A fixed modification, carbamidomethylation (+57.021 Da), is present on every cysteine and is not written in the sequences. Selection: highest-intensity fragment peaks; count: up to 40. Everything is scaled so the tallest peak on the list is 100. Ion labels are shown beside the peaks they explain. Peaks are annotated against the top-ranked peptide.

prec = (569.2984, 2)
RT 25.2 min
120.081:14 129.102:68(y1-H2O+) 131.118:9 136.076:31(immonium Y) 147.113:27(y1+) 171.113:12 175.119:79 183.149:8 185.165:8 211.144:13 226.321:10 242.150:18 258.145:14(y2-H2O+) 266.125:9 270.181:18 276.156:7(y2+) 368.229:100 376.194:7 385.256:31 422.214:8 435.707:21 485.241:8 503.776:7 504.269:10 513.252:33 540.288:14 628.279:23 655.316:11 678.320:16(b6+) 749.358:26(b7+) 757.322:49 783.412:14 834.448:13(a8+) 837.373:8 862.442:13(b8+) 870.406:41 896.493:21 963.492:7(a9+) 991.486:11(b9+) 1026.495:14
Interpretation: RASAYEALEK (0.90)
Modifications: none
Calculated mass: 1136.5826 Da
Intensity explained: 27%
Cleavages seen: 4 of 9
Species: Rattus norvegicus
Residues the ladder does not order: R1-E6
Looks chimeric with: LGVIEDHSNR, 2+, precursor 570.29. Ions: b2+ (171.113), y1+ (175.119), b3+ (270.181), y3+ (376.194), y4+ (513.252), y5+ (628.279), y6+ (757.322), y7+ (870.406), y9+ (1026.495)

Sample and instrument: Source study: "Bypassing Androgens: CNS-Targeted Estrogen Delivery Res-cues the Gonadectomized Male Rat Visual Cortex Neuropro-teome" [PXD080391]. The biological material was derived from Rattus norvegicus. Conditions of this sample: strain: Brown Norway; material: visual cortex; treatment: orchiectomy. Protease used: trypsin. The mass spectrometer used for acquisition was Orbitrap Exploris 480.